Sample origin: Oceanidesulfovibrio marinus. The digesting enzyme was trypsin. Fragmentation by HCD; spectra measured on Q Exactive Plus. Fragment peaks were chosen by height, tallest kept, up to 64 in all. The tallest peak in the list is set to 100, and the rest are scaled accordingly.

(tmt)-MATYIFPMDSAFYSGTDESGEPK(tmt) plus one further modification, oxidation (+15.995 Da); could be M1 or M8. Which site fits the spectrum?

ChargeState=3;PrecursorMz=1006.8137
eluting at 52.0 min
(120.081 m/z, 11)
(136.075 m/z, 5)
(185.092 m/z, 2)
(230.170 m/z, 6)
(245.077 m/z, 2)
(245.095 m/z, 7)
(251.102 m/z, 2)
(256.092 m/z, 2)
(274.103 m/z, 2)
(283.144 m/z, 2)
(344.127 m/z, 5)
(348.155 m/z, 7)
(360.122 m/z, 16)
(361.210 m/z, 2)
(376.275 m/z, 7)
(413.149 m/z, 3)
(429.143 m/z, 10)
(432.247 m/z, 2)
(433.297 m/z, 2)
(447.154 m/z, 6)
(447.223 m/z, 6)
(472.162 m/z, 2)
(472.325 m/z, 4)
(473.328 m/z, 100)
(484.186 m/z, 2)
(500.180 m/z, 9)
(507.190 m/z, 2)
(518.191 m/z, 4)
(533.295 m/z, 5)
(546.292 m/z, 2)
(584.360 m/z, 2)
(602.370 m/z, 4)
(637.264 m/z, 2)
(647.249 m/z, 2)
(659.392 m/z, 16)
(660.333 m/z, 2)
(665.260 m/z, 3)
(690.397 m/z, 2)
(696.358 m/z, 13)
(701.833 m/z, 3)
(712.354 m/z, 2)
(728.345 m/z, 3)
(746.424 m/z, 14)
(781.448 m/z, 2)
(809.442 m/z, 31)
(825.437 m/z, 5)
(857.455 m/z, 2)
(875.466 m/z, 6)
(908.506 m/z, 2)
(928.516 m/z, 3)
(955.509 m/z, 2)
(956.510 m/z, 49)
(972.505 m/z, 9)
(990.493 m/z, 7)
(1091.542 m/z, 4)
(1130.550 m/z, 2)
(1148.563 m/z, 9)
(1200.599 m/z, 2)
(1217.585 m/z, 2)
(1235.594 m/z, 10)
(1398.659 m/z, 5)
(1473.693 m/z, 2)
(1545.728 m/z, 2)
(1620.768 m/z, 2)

The ions b4 at 696.358, b5 at 809.442 and b6 at 956.510 fit M8 and not M1. The site is M8: (tmt)-MATYIFPM(ox)DSAFYSGTDESGEPK(tmt).

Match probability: 98%
Peaks accounted for: {"376.275": "y1", "473.328": "y2", "602.370": "y3", "659.392": "y4", "746.424": "y5", "875.466": "y6", "990.493": "y7", "1091.542": "y8", "1148.563": "y9", "1235.594": "y10", "1398.659": "y11", "1545.728": "y12", "361.210": "b1", "432.247": "b2", "533.295": "b3", "696.358": "b4", "809.442": "b5", "956.510": "b6", "1200.599": "b8", "1473.693": "b11", "1620.768": "b12", "584.360": "y3-H2O", "857.455": "y6-H2O", "1130.550": "y9-H2O", "1217.585": "y10-H2O", "781.448": "a5", "928.516": "a6", "245.077": "internal DE", "245.095": "internal PM(ox)", "251.102": "internal YS", "256.092": "internal DSA-H2O", "274.103": "internal DSA", "360.122": "internal PM(ox)D", "447.154": "internal PM(ox)DS", "507.190": "internal FPM(ox)D", "518.191": "internal PM(ox)DSA", "665.260": "internal PM(ox)DSAF", "120.081": "Imm-F", "136.075": "Imm-Y", "230.170": "cleaved tag"}